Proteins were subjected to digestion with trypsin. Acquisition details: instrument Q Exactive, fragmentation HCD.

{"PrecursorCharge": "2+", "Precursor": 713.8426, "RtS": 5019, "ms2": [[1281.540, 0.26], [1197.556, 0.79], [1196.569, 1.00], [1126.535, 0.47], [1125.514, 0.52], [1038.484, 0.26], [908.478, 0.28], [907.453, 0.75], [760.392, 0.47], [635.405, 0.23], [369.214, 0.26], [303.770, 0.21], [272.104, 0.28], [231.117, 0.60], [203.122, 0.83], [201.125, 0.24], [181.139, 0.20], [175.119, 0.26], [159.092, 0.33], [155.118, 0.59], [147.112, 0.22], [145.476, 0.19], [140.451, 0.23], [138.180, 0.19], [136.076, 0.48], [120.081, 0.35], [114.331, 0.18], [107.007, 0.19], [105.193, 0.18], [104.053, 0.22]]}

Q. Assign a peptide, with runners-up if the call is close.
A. VMASMFYEVSTR[Label:13C(6)] (prob. 0.99)

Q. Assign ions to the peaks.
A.
104.05,immonium M
120.08,immonium F
136.08,immonium Y
181.14,y1
203.12,a2
231.12,b2
369.21,y3
760.39,y6
907.45,y7
1038.48,y8
1125.51,y9
1196.57,y10

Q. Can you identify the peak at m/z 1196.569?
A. Peak at m/z 1196.569, assigned y10: the last 10 residues (ASMFYEVSTR), charge 1+.